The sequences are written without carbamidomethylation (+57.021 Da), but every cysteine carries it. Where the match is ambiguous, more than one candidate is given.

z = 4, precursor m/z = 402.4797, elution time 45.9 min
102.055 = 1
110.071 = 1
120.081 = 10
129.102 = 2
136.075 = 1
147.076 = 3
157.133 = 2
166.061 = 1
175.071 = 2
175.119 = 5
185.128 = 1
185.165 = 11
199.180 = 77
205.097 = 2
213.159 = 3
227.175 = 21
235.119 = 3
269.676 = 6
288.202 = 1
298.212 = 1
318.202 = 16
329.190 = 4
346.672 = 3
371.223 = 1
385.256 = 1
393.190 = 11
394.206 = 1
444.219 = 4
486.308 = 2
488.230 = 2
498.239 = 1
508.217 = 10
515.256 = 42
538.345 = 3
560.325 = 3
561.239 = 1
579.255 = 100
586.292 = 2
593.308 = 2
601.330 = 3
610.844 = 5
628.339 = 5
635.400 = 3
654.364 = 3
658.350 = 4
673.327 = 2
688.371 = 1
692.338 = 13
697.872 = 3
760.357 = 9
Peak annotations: {"y1": 175.119, "y2": 288.202, "y4": 538.345, "y4^2": 269.676, "y5": 635.400, "y5^2": 318.202, "y10^2": 560.325, "y11^2": 610.844, "y12^2": 654.364, "y13^2": 697.872, "b2": 213.159, "a2": 185.165, "immonium H": 110.071}
What it could be:
1) VISSTGGVRDPHILR | 99%
Theoretical neutral mass: 1605.8951 Da; Explained intensity: 15%; Cleavages seen: 8 of 14; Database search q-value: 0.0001; Order not shown by the fragments: V1-I2, G6-D10, H12-I13
Likely interfering peptide: LIADAM(+15.99)R/2 at m/z 403.21, with b2 227.175, b3 298.212, y3 393.190, y4 508.217, y5 579.255, y6 692.338

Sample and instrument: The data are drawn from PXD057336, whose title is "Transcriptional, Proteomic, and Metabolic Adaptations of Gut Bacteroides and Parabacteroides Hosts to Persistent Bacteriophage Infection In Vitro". Digestion: trypsin. These are HCD spectra acquired on Orbitrap Exploris 480.